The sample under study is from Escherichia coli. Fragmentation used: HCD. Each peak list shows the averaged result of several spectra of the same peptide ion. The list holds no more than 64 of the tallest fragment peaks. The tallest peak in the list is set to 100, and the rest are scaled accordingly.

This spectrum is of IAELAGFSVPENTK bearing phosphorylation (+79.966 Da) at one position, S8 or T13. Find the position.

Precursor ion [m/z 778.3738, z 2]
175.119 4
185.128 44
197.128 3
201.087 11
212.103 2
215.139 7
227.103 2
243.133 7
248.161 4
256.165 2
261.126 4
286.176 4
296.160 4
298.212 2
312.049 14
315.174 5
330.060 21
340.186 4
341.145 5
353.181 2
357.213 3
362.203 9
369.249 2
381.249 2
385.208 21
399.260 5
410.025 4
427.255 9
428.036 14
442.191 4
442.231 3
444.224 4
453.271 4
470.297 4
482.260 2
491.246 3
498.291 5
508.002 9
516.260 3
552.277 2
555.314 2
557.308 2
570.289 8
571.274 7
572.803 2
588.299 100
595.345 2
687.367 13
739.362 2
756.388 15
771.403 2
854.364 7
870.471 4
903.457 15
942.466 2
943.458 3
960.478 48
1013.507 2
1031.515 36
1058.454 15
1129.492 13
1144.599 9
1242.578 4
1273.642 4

Putting the modification on S8 matches y3 at 362.203, y5 at 588.299 and y6 at 687.367; putting it on T13 does not. The modified site is S8, giving IAELAGFS(+79.97)VPENTK.

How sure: 0.99
Assigned peaks: y5 = 588.299 | y9-H3PO4 = 960.478 | b2 = 185.128 | y10-H3PO4 = 1031.515 | AELA internal = 385.208 | y9 = 1058.454 | y8-H3PO4 = 903.457 | y7-H3PO4 = 756.388 | y6 = 687.367 | y10 = 1129.492 | AE internal = 201.087 | y11-H3PO4 = 1144.599 | b4 = 427.255 | y3 = 362.203 | y5-H2O = 570.289 | y7 = 854.364 | EL-CO internal = 215.139 | y5-NH3 = 571.274 | EL internal = 243.133 | a4 = 399.260 | PEN internal = 341.145 | b5 = 498.291 | y11 = 1242.578 | a3 = 286.176 | y2 = 248.161 | b9-H3PO4 = 870.471 | PENT internal = 442.191 | y12-H3PO4 = 1273.642 | b3-H2O = 296.160 | a5 = 470.297 | VP internal = 197.128 | y4 = 491.246 | y10-H3PO4²⁺ = 516.260 | b8-H3PO4 = 771.403 | PE internal = 227.103 | y11-H3PO4²⁺ = 572.803 | b6 = 555.314